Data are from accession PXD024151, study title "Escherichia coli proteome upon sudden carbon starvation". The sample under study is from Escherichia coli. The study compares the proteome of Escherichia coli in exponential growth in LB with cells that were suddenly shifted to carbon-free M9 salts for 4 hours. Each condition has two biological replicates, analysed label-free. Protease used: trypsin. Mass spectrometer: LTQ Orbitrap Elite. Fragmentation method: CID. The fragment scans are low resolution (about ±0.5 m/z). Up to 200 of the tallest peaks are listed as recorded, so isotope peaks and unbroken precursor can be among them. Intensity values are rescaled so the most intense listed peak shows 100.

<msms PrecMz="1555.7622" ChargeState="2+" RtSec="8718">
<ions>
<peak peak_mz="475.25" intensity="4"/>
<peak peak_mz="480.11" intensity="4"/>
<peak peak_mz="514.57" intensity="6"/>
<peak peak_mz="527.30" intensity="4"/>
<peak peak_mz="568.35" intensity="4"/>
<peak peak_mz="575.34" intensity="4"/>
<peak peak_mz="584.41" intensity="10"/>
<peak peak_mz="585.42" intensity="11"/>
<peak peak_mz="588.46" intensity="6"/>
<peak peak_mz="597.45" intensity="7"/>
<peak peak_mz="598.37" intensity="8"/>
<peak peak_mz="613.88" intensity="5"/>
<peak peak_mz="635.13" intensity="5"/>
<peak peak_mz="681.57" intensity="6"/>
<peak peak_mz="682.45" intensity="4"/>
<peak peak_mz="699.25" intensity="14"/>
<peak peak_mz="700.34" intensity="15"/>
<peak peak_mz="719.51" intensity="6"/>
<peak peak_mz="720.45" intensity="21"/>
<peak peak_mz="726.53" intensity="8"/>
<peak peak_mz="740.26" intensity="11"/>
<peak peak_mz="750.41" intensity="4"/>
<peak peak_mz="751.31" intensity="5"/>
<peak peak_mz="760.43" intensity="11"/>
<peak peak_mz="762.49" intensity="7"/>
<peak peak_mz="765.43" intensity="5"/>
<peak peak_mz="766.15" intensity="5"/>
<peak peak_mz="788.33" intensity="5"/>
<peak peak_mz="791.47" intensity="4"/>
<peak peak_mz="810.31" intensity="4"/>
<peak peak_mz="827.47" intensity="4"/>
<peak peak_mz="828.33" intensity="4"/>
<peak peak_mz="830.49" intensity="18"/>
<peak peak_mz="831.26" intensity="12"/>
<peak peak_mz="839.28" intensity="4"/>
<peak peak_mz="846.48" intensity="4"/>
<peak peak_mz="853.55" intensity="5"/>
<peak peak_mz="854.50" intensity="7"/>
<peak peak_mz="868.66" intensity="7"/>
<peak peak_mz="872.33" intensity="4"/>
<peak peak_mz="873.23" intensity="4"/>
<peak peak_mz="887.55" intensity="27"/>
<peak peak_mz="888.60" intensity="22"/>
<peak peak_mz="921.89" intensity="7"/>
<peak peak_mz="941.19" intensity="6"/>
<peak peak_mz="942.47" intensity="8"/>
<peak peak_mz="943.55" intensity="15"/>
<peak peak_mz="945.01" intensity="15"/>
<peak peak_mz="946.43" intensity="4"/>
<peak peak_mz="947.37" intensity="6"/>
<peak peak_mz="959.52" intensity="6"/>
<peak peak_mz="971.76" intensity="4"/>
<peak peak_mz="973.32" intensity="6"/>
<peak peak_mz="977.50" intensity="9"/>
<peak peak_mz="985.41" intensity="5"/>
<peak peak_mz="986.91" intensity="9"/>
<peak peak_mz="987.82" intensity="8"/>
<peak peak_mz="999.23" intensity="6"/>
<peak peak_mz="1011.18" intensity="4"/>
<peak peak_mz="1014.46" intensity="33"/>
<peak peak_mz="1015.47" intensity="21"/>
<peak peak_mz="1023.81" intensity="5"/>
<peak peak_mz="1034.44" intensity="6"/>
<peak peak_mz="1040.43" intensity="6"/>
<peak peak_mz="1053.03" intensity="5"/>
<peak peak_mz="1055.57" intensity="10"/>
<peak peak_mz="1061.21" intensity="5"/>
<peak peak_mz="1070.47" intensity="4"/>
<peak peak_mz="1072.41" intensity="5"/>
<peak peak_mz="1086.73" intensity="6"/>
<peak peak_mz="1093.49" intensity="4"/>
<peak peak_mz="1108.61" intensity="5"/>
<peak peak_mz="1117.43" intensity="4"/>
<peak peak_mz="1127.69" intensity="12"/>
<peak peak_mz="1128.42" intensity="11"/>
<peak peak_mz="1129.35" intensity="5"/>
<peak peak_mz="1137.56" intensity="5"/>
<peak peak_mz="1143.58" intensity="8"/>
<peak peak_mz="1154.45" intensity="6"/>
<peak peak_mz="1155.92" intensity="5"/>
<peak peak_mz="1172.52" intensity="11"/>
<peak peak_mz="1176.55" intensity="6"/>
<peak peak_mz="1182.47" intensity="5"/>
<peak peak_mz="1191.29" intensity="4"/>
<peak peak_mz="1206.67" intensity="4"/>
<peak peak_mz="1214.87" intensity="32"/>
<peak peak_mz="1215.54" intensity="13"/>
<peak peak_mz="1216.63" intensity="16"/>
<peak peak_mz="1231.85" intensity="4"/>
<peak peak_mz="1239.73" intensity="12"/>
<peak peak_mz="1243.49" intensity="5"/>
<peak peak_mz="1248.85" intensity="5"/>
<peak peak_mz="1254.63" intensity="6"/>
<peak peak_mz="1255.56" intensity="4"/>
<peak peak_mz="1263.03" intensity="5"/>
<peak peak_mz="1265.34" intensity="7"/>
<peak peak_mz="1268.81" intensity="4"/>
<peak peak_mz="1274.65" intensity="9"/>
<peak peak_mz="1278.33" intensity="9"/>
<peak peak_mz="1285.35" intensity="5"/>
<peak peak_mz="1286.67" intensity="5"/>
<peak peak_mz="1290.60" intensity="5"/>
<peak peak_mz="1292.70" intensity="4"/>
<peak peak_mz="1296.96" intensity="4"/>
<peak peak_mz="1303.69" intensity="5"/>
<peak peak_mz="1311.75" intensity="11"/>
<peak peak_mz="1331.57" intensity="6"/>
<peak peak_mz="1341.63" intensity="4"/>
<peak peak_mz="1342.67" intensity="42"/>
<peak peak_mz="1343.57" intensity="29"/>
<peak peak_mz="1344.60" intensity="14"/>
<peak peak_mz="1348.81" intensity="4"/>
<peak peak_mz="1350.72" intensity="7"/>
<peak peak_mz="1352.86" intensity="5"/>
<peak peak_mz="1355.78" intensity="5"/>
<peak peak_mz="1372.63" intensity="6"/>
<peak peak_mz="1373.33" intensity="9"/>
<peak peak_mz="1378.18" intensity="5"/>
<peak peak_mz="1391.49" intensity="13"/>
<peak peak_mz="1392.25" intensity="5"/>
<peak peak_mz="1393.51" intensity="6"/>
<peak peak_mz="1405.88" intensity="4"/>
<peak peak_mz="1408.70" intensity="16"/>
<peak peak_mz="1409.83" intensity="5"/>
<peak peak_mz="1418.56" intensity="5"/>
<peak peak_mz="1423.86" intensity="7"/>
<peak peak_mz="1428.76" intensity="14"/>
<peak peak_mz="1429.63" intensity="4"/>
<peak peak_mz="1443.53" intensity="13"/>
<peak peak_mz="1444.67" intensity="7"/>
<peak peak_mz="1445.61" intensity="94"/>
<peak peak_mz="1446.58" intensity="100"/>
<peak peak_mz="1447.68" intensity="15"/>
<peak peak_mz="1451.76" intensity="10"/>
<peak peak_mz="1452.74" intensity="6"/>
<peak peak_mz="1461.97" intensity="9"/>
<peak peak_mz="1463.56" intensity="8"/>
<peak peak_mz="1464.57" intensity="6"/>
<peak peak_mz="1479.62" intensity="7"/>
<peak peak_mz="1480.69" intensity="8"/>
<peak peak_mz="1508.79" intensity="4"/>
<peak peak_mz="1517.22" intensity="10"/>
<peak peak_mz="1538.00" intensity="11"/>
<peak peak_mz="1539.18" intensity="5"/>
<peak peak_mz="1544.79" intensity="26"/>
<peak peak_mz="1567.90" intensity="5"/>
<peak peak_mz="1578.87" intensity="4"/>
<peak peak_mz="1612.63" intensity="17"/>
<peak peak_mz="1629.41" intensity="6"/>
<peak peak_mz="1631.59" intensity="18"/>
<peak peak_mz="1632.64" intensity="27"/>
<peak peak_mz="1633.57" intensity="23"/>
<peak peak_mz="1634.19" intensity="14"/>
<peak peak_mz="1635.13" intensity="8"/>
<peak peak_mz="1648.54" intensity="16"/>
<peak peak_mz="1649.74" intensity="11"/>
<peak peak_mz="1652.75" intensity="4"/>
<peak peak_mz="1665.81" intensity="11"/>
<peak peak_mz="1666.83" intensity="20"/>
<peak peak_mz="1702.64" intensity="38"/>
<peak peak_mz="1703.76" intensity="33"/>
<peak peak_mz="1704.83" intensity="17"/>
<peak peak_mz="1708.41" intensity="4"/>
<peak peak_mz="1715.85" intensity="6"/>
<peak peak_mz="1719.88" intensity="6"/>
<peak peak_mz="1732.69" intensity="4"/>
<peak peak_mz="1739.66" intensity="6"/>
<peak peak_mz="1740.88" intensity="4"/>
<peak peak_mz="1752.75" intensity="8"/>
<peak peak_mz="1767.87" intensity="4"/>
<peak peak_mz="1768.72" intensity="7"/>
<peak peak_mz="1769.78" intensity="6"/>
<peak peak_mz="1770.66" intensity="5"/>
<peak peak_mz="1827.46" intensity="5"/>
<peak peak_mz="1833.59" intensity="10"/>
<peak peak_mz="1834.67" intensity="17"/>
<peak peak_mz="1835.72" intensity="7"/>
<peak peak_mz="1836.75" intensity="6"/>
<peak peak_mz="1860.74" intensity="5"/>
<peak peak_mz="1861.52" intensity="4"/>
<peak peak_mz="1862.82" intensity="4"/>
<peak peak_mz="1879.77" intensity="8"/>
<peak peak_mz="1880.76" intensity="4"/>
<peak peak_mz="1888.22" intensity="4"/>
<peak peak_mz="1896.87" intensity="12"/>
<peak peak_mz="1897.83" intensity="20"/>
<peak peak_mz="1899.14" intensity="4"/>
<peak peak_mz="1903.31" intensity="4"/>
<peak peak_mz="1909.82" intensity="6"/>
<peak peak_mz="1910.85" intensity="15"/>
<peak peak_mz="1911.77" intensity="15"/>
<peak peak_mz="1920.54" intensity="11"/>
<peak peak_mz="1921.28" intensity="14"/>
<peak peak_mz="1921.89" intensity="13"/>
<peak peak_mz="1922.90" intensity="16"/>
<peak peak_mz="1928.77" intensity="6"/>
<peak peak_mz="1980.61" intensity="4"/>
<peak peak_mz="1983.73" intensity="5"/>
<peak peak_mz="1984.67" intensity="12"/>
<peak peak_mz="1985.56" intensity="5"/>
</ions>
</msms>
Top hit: VVSEITESNGSSSMASVCGASLALMDAGVPIK
Posterior probability: 90%
Modifications: none
Elemental formula: C129H220N34O48S3
Precursor mass error: +3.8 ppm
Intensity explained: 36%
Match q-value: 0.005
From protein: Polyribonucleotide nucleotidyltransferase (pnp, Q8X9M3)
Species: Escherichia coli
Explained peaks: 1446.58 (y15+i), 1445.61 (y15), 1342.67 (y14), 1702.64 (y18), 1703.76 (y18+i), 1014.46 (y10), 1214.87 (y12), 1343.57 (y14+i), 1544.79 (y16), 1015.47 (y10+i), 830.49 (y8), 1631.59 (y17), 1408.70 (b14), 943.55 (y9), 699.25 (y7), 1428.76 (y15-17), 1391.49 (b14-17), 1896.87 (b20), 1127.69 (y11), 740.26 (b7-18), 1665.81 (b17), 1172.52 (b12-18), 1451.76 (a15), 584.41 (y6), 942.47 (b9-17), 1480.69 (b15+i), 1879.77 (b20-17), 1479.62 (b15), 1768.72 (b18), 1769.78 (b18+i), 959.52 (b9), 1983.73 (b21), 1409.83 (b14+i), 827.47 (b8-18), 1880.76 (b20-17+i), 1429.63 (y15-17+i)